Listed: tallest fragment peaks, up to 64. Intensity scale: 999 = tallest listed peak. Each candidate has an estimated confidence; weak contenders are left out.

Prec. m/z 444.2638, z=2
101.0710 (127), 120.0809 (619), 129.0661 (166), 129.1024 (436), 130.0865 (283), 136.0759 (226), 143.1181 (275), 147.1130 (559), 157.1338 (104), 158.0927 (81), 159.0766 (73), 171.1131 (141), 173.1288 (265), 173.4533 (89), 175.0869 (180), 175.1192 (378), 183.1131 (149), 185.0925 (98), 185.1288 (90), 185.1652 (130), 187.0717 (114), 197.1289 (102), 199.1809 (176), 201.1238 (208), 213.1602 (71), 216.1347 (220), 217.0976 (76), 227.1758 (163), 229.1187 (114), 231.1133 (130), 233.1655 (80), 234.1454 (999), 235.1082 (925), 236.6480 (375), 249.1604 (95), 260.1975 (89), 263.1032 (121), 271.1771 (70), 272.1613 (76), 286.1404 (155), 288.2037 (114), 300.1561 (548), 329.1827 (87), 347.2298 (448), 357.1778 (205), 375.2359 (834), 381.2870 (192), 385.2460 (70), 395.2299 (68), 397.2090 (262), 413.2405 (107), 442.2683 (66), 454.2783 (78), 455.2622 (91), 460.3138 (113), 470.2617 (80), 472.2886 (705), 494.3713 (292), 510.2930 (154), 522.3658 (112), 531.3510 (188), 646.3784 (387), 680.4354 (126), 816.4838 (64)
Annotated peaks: 101.0710 a2, 129.0661 b2, 129.1024 y1-H2O, 130.0865 y1-NH3, 147.1130 y1, 216.1347 y2-H2O, 234.1454 y2, 286.1404 GLD internal, 300.1561 LDA internal, 329.1827 a4, 347.2298 y3, 357.1778 b4, 385.2460 AILS internal, 413.2405 LDAI internal, 460.3138 y4, 531.3510 y5, 646.3784 y6, 816.4838 y8
Peptide: AGLDAILSK, probability 99%
Modifications: none; Explained intensity: 36%; From protein: Bifunctional protein PyrR (pyrR, Q8RG90); Position in protein: 115-123; Observed mass: 886.513 Da; Order taken from the database: none

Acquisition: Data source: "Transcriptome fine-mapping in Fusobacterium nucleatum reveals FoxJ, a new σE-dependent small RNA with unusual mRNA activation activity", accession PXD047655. The sample material stems from Fusobacterium nucleatum subsp. nucleatum ATCC 23726. The study maps transcript 5' and 3' ends in Fusobacterium nucleatum and characterises FoxJ, a sigma E-dependent small RNA. Proteomics compared cells overexpressing FoxJ from a plasmid with empty-plasmid controls, by analysis of an excised SDS gel band and by label-free total proteome analysis. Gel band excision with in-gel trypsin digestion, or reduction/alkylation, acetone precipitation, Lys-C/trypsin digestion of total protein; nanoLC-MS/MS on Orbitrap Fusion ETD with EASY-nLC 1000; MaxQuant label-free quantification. Conditions of this sample: strain: ATCC 23726; material: cells; genome: NZ_CP028109.1. Peptides were generated by digestion with trypsin. Instrument: Orbitrap Fusion (fragmentation by HCD).